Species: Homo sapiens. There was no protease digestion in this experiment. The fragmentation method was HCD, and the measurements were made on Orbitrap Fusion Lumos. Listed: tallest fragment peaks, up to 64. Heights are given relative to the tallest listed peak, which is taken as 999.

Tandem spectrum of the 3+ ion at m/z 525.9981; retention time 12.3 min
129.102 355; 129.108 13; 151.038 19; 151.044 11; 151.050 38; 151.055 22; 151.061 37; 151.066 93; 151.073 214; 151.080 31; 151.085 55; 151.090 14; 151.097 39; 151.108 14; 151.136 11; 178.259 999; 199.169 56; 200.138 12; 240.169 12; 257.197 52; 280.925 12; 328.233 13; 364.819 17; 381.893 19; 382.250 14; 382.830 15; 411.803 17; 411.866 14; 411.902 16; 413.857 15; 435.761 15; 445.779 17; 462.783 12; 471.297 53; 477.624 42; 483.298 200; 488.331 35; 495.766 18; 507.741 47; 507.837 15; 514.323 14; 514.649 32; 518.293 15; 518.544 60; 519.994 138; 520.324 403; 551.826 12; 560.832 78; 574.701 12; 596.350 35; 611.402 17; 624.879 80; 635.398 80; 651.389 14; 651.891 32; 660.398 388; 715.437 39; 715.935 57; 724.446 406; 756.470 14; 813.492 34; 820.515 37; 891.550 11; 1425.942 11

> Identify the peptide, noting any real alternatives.
KKAKTGAAGKFKRGK
Conf.: 99%

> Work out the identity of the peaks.
b2++: 129.102
int KA: 200.138
b2-NH3: 240.169
b2: 257.197
b3: 328.233
y6++: 382.250
b10-NH3++: 462.783
b10++: 471.297
y14+++: 483.298
y4: 488.331
prec-H2O+++: 519.994
prec-NH3+++: 520.324
y11-H2O++: 551.826
y11++: 560.832
y12++: 624.879
y5: 635.398
y13-H2O++: 651.389
y13++: 660.398
b14++: 715.437
y14-NH3++: 715.935
y14++: 724.446
b8: 756.470
b9: 813.492
y7: 820.515
y8: 891.550